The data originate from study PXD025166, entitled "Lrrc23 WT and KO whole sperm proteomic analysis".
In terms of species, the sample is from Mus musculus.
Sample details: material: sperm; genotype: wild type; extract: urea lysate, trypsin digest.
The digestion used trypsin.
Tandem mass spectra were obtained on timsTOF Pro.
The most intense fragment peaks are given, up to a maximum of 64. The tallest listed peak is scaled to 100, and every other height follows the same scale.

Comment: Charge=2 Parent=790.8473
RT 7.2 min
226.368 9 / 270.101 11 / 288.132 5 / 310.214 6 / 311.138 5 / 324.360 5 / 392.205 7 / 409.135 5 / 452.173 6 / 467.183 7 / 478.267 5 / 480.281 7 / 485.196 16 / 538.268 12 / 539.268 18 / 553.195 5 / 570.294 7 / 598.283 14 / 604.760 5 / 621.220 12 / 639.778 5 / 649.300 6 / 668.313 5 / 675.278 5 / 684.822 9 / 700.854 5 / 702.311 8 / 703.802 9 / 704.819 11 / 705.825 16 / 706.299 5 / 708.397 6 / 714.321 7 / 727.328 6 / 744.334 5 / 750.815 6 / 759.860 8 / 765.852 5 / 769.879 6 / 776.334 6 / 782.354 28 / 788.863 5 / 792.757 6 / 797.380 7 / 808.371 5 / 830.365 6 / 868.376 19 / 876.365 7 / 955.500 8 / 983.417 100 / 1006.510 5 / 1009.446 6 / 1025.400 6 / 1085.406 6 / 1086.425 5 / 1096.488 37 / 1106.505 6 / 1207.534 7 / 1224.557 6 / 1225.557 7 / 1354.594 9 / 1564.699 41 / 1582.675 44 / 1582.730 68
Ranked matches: {"[Carbamidomethyl]-DPSQIDSNEPYMK": "70%", "D[Carbamidomethyl]PSQIDSNEPYMK": "5%"}
Too few site-determining ions to place the modification firmly.
Peak assignments under the best match: 467.183 b4-H2O | 485.196 b4 | 538.268 y4 | 598.283 b5 | 649.300 y5-H2O | 704.819 y12++ | 868.376 y7 | 983.417 y8 | 1025.400 b9-H2O | 1096.488 y9 | 1207.534 y10-NH3 | 1224.557 y10 | 1225.557 y10 iso1